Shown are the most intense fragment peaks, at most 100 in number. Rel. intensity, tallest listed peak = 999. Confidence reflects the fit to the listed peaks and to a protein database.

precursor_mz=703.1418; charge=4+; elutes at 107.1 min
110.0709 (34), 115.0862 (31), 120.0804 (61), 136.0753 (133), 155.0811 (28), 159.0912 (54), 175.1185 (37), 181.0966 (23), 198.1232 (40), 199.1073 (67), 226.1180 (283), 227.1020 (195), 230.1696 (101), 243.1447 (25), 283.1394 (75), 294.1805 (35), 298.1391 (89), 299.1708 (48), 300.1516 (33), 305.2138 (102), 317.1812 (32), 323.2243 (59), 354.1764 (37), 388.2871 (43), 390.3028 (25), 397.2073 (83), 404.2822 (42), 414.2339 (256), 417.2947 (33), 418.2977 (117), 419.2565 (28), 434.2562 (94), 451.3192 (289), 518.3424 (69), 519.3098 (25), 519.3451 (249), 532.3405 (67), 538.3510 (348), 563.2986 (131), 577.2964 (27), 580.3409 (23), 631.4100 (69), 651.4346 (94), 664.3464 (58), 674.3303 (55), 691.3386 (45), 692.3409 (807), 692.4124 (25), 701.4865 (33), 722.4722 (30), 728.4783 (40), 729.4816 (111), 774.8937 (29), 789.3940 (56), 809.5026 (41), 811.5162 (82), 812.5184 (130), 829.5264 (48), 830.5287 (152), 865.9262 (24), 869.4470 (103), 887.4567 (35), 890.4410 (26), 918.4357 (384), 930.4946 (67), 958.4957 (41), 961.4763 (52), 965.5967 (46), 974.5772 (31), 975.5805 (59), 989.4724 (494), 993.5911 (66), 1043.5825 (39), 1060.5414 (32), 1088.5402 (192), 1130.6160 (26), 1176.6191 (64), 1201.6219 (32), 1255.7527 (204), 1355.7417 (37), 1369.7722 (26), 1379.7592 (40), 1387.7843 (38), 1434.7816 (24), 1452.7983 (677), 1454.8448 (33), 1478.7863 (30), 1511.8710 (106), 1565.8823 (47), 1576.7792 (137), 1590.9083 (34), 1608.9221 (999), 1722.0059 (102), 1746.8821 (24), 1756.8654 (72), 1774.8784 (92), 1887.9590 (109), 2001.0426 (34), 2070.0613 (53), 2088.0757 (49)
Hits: not identified
Observed mass: 2808.538 Da

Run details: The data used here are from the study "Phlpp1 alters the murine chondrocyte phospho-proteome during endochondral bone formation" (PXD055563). The sample originates from Mus musculus. Experimental condition: material: chondrocytes; extract: total protein (unenriched); fraction: 01. The protease used was trypsin. The measurements were made on Orbitrap Fusion Lumos.